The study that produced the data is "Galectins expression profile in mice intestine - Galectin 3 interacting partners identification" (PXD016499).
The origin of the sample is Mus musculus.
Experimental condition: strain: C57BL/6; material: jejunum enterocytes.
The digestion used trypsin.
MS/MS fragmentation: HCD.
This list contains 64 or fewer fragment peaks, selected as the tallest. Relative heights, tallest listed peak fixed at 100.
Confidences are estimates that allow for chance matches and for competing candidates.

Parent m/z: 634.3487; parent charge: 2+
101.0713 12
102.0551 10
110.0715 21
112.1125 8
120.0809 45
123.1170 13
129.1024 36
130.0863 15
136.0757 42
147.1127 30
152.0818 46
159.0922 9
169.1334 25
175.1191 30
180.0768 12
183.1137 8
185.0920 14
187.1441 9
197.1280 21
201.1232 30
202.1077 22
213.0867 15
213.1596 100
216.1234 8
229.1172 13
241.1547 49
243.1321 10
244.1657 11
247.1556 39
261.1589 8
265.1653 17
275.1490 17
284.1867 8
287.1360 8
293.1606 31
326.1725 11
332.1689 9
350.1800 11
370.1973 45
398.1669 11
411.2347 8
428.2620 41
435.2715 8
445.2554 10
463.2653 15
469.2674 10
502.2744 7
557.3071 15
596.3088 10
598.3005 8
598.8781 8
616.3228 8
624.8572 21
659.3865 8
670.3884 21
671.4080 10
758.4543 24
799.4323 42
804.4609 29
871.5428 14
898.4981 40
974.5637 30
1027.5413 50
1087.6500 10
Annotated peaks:
y1 +R	175.1191
y4 +PGV	428.2620
y5 +E	557.3071
y6 +I	670.3884
y7 +E	799.4323
y8 +V	898.4981
y9 +E	1027.5413
b2 +(+26)-TL	241.1547
b3 +E	370.1973
b4 +V	469.2674
y4-17	411.2347
a2	213.1596
E immonium	102.0551
Peptide call: (+26)-TLEVEIEPGVR (75%)